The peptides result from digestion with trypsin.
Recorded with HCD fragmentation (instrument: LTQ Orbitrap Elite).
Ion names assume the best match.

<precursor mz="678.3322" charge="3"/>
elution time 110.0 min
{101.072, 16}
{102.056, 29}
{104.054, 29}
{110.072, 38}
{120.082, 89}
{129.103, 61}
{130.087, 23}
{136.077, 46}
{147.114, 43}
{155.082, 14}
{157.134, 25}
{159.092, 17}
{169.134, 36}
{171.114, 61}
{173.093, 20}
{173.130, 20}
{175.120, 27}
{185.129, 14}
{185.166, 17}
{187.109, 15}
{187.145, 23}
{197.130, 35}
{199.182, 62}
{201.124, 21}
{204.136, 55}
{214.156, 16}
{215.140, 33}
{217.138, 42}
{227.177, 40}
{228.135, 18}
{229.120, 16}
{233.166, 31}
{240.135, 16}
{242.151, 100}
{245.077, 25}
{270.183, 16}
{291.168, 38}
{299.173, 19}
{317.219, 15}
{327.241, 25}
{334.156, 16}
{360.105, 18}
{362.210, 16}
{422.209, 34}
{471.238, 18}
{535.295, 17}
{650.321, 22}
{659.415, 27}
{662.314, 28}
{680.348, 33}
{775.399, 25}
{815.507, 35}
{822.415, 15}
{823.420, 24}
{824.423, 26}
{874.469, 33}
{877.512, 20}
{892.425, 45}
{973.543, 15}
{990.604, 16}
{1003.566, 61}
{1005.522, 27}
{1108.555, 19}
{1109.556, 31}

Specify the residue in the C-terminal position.
Lysine, K.

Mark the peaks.
- 147.11: y1 +K
- 204.14: y2 +G
- 291.17: y3 +S
- 422.21: y4 +M
- 535.30: y5 +I
- 650.32: y6 +D
- 892.43: y8 +NQ
- 227.18: b2 +II
- 129.10: y1-H2O
- 130.09: y1-NH3
- 187.11: y2-NH3
- 199.18: a2
- 360.11: int(DDE)
- 101.07: imm(Q)
- 102.06: imm(E)
- 104.05: imm(M)

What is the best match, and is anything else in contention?
IIEDVDDEVLNQDIMSGK
Est. probability: 99%

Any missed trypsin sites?
It has none.